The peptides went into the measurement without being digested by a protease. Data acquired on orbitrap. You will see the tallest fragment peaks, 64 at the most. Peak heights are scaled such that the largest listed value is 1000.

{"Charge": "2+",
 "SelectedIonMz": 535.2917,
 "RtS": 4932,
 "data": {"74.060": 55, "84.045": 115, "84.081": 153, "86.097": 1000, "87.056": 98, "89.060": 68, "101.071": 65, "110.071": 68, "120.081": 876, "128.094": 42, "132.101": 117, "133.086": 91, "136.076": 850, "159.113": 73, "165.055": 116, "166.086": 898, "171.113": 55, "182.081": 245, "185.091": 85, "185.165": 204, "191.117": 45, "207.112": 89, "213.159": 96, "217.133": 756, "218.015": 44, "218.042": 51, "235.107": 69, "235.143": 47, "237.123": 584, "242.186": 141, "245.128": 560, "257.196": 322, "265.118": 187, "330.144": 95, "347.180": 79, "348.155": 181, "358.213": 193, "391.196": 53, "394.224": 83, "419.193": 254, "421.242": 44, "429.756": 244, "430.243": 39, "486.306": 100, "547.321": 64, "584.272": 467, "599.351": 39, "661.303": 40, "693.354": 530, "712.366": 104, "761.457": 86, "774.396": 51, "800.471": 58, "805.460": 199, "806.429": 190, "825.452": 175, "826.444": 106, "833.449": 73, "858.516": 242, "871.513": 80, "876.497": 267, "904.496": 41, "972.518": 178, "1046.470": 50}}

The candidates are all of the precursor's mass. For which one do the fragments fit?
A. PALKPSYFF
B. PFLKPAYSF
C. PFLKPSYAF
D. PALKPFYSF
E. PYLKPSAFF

C (PFLKPSYAF). Matching b and y ions: 3 for A, 9 for B, 11 for C, 3 for D and 4 for E.

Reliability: secure
Peak annotations: immonium L/I 86.097, y1 166.086, immonium F 120.081, immonium Y 136.076, a2 217.133, y2 237.123, b2 245.128, y5 584.272, a8 876.497, int(PSYA) 419.193, a7 805.460, b3 358.213, int(PSY) 348.155, y8 972.518, y7 825.452, immonium K-NH3 84.081, int(LK) 242.186, y6 712.366, b4 486.306, int(PSY-H2O) 330.144, int(YA-CO) 207.112, int(PS) 185.091, b7 833.449, int(YA) 235.107, b4-NH3^2 235.143, b8 904.496